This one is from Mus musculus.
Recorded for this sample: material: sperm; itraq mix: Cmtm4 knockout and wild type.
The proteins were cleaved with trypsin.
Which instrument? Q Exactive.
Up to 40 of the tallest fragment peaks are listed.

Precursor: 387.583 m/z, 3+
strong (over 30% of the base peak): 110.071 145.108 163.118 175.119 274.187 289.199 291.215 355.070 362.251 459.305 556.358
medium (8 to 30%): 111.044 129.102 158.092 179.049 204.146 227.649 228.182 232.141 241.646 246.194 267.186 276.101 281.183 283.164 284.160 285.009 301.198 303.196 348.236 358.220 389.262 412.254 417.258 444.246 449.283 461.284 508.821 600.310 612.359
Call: (itraq4)-STK(itraq4)PPAK(itraq4) 99%
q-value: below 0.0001 | Protein: Stabilizer of axonemal microtubules 1 (Saxo1, B1AXP3) | Precursor neutral mass: 1159.727 Da
Identified fragments: y1 at 291.215, y2 at 362.251, y3 at 459.305, y4 at 556.358, b1 at 232.141, b3^2+ at 303.196, y1-NH3 at 274.187, a1 at 204.146, tag ion at 145.108